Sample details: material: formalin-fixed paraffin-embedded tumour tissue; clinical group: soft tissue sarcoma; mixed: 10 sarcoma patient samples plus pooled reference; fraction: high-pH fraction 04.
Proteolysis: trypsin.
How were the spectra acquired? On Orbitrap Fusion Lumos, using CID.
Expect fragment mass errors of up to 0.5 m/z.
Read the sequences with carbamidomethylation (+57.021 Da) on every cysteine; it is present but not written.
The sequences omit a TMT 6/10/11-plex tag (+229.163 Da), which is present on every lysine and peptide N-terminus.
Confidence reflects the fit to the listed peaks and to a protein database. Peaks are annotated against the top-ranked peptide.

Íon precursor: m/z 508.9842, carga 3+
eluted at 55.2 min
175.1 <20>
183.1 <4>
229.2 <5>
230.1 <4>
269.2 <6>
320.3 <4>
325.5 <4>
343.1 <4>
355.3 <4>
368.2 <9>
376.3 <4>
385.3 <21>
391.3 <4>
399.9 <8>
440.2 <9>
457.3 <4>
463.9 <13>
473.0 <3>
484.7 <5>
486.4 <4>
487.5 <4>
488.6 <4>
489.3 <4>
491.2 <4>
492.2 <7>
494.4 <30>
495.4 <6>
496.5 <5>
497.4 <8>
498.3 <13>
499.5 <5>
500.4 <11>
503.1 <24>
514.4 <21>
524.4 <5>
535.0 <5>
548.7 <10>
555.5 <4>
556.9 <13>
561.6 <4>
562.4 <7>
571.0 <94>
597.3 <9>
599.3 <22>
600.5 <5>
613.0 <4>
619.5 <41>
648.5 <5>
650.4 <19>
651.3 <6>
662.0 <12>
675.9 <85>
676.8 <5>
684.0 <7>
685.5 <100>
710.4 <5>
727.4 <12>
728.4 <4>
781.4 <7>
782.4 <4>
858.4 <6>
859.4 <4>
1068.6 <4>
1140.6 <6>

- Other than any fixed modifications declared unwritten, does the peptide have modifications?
  No reportable modification.

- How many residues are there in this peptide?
  Peptide length = 11 residues.

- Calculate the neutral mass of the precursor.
  1523.931 Da; that is (m/z − 1.00728) times 3.

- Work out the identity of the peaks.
  y1 at 175.1, y3 at 385.3, y4 at 498.3, y5 at 599.3, y6 at 727.4, y7 at 858.4, y8 2+ at 486.4, y9 at 1068.6, y10 2+ at 613.0, b2 at 457.3, b2 2+ at 229.2, b5 2+ at 399.9, b6 2+ at 463.9, b7 2+ at 514.4, b8 at 1140.6, b8 2+ at 571.0, b9 2+ at 619.5, b10 2+ at 675.9, y3-NH3 at 368.2, b2-NH3 at 440.2, b4-NH3 at 650.4, b5-NH3 at 781.4, p-H2O 3+ at 503.1, y5 M+1 at 600.5, b4-NH3 M+1 at 651.3, y6 M+1 at 728.4, b5-NH3 M+1 at 782.4

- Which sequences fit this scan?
  - ARPLMQTLPLR 99%

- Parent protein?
  Echinoderm microtubule-associated protein-like 1 (EML1, O00423), residues 84 to 94.